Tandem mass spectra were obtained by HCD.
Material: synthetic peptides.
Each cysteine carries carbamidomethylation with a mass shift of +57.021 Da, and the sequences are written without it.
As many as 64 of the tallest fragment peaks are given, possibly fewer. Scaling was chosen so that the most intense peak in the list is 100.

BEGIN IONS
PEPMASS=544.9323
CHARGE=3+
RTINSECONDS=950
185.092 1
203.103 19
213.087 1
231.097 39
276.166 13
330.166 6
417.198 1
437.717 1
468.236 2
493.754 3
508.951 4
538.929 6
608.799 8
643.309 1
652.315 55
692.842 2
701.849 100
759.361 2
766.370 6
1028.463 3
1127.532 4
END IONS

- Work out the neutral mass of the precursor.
  Evaluating 3 × (m/z − 1.00728) gives 1631.775 Da.

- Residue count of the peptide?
  Residues: 15.

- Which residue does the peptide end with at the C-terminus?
  Arginine, i.e. R.

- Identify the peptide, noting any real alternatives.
  TEVSETARPSSPDTR (near certain)

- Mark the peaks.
  701.849 is y13²⁺ | 652.315 is y12²⁺ | 231.097 is b2 | 203.103 is a2 | 276.166 is y2 | 608.799 is y11²⁺ | 538.929 is precursor-H2O³⁺ | 330.166 is b3 | 766.370 is y14²⁺ | 1127.532 is b11-H2O | 493.754 is y9²⁺ | 468.236 is y13³⁺ | 759.361 is y7 | 692.842 is y13-H2O²⁺ | 185.092 is internal PS | 643.309 is y12-H2O²⁺ | 417.198 is b4 | 437.717 is b8²⁺ | 213.087 is b2-H2O